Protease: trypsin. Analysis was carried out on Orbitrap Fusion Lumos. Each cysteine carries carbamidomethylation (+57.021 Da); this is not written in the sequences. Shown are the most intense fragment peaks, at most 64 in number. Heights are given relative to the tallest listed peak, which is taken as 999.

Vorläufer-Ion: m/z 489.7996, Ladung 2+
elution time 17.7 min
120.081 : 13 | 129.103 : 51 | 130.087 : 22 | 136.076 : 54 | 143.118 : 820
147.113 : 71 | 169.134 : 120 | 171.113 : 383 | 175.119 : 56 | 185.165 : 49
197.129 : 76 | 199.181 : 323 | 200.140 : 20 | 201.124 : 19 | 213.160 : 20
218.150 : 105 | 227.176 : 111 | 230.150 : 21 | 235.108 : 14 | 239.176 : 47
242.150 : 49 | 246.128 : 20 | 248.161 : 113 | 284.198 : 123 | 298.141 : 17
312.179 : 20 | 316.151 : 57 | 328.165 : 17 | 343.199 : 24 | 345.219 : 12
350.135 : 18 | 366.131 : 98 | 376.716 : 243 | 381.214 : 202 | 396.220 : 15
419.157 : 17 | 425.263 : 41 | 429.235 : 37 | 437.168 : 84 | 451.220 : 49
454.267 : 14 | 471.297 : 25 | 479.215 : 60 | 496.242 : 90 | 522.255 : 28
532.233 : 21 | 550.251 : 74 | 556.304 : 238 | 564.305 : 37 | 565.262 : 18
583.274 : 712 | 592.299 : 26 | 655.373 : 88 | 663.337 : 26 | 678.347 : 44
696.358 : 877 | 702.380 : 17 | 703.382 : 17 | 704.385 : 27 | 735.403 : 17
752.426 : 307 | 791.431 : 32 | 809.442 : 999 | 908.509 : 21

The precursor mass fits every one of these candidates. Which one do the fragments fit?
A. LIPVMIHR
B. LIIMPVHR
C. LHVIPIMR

A

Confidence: very strong, 99%
Annotated peaks:
175.119,y1
199.181,a2
227.176,b2
312.179,y2
376.716,y6^2
425.263,y3
556.304,y4
655.373,y5
735.403,y6-17
752.426,y6